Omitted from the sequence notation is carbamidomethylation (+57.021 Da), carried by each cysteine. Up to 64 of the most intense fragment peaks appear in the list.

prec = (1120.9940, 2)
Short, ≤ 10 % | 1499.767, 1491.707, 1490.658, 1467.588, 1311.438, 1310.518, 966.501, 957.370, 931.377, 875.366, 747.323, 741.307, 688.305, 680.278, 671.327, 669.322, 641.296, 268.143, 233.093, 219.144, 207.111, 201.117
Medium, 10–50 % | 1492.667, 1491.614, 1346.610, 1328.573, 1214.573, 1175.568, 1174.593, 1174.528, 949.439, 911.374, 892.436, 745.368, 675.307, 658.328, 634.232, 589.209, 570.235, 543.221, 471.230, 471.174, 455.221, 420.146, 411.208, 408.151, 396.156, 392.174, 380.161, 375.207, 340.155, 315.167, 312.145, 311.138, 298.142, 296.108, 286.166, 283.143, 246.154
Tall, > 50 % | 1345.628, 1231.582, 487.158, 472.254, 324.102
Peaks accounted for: 246.15: y(2)+, 472.25: y(4)+, 658.33: y(5)+, 745.37: y(6)+, 892.44: y(7)+, 949.44: y(8)+, 1231.58: y(11)+, 1345.63: y(12)+, 324.10: b(2)+, 487.16: b(3)+, 634.23: b(4)+, 455.22: y(4)-NH3+, 641.30: y(5)-NH3+, 1214.57: y(11)-NH3+, 1490.66: y(13)-H2O+, 296.11: a(2)+, 283.14: internal YF-CO, 298.14: internal PEA, 311.14: internal YF, 570.24: internal CYFV
Suggested sequence: YCYFVYNGPQGFSWPEAR (prob. 0.99)
Modifications: only the fixed ones; Calculated mass: 2239.9786 Da; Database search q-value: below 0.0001; Organism: Oncorhynchus mykiss; Neutral mass: 2239.973 Da; Order taken from the database: Y1-C2, V5-Y6, G8-Q10, P15-E16, A17-R18

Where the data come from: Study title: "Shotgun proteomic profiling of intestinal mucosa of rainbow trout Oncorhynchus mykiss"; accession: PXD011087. Organism(s): Oncorhynchus mykiss. Rainbow trout were bath-exposed to Yersinia ruckeri biotype 1 (CSF007-82) or biotype 2 (A7959-11), or mock-exposed to sterile broth, and the posterior intestinal mucosa was sampled to profile proteome changes. Pools of three fish form three biological replicates per group; these runs are the information-dependent acquisition runs at 3 days post exposure. Experimental condition: material: posterior intestinal mucosa; treatment: Yersinia ruckeri biotype 1 (CSF007-82) bath exposure; time: 3 days post exposure; extract: FASP tryptic digest. The digestion used trypsin. Source instrument: TripleTOF 5600.